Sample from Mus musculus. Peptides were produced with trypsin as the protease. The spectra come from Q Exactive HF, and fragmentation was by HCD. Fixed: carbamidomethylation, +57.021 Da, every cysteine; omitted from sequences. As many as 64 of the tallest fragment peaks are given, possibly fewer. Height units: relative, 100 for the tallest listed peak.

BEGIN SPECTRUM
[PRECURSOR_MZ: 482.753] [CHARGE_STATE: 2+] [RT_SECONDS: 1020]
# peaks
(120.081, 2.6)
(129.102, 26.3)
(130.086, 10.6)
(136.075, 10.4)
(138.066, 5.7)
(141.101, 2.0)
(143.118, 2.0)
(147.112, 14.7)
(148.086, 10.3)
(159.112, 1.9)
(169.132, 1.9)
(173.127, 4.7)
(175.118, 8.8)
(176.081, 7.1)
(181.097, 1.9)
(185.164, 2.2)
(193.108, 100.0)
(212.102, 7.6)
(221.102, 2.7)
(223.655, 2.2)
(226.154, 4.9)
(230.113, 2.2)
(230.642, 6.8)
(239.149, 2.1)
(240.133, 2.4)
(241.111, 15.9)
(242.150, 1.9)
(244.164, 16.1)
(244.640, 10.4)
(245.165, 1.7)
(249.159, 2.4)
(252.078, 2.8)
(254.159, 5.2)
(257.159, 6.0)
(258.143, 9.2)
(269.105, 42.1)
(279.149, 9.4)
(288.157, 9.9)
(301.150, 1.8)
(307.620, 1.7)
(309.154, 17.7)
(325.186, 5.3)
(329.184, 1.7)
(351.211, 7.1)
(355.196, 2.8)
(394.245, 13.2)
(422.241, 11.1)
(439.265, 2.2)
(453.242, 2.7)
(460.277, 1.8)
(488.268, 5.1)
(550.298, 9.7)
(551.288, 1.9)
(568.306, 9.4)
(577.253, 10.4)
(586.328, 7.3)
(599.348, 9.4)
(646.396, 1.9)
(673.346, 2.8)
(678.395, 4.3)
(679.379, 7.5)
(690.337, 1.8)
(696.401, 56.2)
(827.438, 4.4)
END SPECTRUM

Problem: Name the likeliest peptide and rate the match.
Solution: HMPPNLQK (0.99)

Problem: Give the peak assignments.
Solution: y6 (696.401), b2 (269.105), y1-H2O (129.102), internal PPN (309.154), a2 (241.111), y1 (147.112), internal PPNL (422.241), y1-NH3 (130.086), b5 (577.253), internal PPNLQ (550.298), y5 (599.348), y2-NH3 (258.143), y6-NH3 (679.379), y2-H2O (257.159), internal PNL (325.186), y7 (827.438), internal PNLQ (453.242), b6 (690.337)

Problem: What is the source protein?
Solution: DNA replication complex GINS protein SLD5 (Gins4, Q99LZ3), residues 148 to 155.

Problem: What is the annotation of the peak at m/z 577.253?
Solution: At m/z 577.253 the ion is b5, which denotes the first 5 residues (HMPPN), charge 1+.

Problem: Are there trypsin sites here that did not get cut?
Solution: Count: 0.